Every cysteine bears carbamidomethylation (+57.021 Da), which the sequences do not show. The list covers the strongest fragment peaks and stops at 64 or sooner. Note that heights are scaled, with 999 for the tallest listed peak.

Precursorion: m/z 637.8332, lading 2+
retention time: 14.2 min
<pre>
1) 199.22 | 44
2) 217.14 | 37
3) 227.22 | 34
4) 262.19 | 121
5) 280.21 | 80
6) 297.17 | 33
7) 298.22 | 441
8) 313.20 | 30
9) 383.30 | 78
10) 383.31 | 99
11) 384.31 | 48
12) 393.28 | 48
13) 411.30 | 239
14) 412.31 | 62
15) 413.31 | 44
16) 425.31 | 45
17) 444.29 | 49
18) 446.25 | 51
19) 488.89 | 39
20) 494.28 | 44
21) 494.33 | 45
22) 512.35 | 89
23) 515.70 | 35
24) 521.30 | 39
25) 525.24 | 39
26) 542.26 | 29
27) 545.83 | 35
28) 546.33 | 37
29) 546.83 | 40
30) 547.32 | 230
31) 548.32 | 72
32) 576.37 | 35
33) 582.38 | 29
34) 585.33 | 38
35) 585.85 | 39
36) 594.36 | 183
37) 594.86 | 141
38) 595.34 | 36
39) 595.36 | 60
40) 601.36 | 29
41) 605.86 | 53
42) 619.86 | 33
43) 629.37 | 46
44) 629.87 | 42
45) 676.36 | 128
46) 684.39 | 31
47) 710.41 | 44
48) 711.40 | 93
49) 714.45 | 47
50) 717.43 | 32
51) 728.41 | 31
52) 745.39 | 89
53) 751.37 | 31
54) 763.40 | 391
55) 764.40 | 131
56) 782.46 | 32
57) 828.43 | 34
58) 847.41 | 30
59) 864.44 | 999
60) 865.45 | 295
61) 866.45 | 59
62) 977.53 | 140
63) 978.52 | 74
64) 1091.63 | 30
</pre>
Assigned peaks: 262.19: y2, 280.21: b3-H2O, 298.22: b3, 383.31: a4, 393.28: b4-H2O, 411.30: b4, 412.31: b4 isotope, 494.33: b5-H2O, 512.35: b5, 545.83: y10++, 547.32: y5, 548.32: y5 isotope, 594.36: y11++, 676.36: y6, 710.41: b7-H2O, 711.40: b7-NH3, 728.41: b7, 745.39: y7-H2O, 763.40: y7, 764.40: y7 isotope, 847.41: y8-NH3, 864.44: y8, 865.45: y8 isotope, 977.53: y9, 978.52: y9 isotope
Candidate: SPLITSEGLDSR (confidence 0.99)
Mods: none | Chemical formula: C53H91N15O21 | Calculated monoisotopic mass: 1273.6514 Da | Error: +0.4 ppm | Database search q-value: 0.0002 | Protein: Membrane-bound O-acyltransferase GUP1 (GUP1, P53154) | Residues: 8-19 | Measured neutral mass: 1273.652 Da | Order taken from the database: G8-D10, S11-R12

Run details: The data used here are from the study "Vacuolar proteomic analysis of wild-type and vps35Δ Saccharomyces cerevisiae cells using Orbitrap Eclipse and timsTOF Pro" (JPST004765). The analysed material came from Saccharomyces cerevisiae. Sample conditions: strain: BY4741; material: isolated vacuoles; genotype: wild type; time: stationary phase. The digestion used trypsin. The fragment scans are low resolution (about ±0.5 m/z).